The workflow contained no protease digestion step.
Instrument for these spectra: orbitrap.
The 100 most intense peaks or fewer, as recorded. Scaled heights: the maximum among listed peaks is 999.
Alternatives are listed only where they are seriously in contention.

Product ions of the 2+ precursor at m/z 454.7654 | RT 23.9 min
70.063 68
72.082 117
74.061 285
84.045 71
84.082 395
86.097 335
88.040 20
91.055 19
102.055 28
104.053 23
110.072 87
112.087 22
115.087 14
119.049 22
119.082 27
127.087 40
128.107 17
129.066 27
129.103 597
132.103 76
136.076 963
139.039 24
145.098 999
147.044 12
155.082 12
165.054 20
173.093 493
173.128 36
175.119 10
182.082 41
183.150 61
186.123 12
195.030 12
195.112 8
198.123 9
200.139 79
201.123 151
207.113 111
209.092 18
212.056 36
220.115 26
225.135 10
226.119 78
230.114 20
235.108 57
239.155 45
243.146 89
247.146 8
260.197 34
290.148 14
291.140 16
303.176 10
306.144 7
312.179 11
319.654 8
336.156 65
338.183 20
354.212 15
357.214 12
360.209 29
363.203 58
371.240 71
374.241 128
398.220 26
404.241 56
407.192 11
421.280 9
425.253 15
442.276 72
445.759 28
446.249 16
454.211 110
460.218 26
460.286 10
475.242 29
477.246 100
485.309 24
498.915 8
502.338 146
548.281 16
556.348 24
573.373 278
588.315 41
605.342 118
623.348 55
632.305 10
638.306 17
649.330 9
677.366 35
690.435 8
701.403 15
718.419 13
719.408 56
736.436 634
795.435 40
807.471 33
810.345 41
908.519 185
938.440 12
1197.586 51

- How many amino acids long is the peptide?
  The peptide has 8 residues.

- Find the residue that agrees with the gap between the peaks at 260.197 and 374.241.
  For a gap of 114.044, the match is asparagine (N), with residue mass 114.043.

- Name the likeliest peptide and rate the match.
  TAYAKNKL [99%]

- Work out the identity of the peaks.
  132.103 = y1 | 260.197 = y2 | 374.241 = y3 | 502.338 = y4 | 573.373 = y5 | 736.436 = y6 | 807.471 = y7 | 404.241 = y7(2+) | 173.093 = b2 | 336.156 = b3 | 407.192 = b4 | 649.330 = b6 | 357.214 = y3-NH3 | 485.309 = y4-NH3 | 556.348 = y5-NH3 | 719.408 = y6-NH3 | 360.209 = y6-NH3(2+) | 155.082 = b2-H2O | 632.305 = b6-NH3 | 74.061 = a1 | 145.098 = a2 | 445.759 = prec-H2O(2+) | 446.249 = prec-NH3(2+) | 908.519 = prec | 200.139 = AK internal | 207.113 = AY-CO internal | 235.108 = AY internal | 243.146 = KN internal | 306.144 = AYA internal | 363.203 = YAK internal | 371.240 = KNK internal | 442.276 = AKNK internal | 477.246 = YAKN internal | 84.082 = K-NH3 immonium | 86.097 = L/I immonium | 136.076 = Y immonium

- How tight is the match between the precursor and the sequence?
  The m/z calculates to 454.7636, so the error is +3.9 ppm.

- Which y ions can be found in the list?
  y1, y2, y3, y4, y5, y6 and y7.

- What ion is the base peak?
  It is a2 at m/z 145.098: the first 2 residues (TA), charge 1+, minus CO.

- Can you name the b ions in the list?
  b2, b3, b4 and b6.